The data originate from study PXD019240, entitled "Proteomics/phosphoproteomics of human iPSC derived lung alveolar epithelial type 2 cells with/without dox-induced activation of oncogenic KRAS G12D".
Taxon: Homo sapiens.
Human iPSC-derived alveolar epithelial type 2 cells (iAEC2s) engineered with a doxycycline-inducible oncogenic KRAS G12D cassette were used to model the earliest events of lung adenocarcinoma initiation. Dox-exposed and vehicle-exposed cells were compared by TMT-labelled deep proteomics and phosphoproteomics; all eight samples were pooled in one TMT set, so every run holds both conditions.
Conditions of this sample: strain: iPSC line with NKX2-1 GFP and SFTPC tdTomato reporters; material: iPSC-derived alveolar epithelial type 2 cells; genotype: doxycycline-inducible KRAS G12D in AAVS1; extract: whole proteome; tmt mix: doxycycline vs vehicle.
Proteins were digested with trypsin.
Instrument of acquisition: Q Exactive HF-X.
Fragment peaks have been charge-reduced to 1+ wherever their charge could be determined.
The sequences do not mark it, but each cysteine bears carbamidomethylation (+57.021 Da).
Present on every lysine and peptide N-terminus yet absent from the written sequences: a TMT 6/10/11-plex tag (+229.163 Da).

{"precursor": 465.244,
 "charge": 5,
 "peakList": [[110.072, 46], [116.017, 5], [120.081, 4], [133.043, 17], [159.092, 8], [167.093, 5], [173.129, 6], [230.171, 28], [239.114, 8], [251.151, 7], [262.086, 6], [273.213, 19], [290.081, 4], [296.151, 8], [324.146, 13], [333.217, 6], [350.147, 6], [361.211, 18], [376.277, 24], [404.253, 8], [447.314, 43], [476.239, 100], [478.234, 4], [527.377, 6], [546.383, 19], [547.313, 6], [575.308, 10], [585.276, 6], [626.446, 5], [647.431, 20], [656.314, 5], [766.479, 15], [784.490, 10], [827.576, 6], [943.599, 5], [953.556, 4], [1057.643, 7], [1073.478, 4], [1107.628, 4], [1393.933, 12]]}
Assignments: y1+ +K (376.28), y2+ +A (447.31), y3+ +V (546.38), y4+ +T (647.43), y5+ +H (784.49), y7+ +HW (1107.63), b1+ +M (361.21), b2+ +D (476.24), b3+ +V (575.31), y5-H2O+ (766.48), a1+ (333.22), a3+ (547.31), internal TH (239.11), internal HL (251.15), internal CE-CO (262.09), internal CE (290.08), internal HW-CO (296.15), internal HW (324.15), imm H (110.07), imm C(cam) (133.04), imm W (159.09), cleaved tag (230.17)
Candidate: MDVCETHLHWHTVAK
How sure: confident
PTMs: only the fixed ones
Explained intensity: 78%
Bond coverage: 9 of 14
Protein: Amyloid-beta precursor protein (APP, P05067)
Location: 141-155
Taxon: Homo sapiens
Order not fixed by the main ion series: C4-L8, H9-W10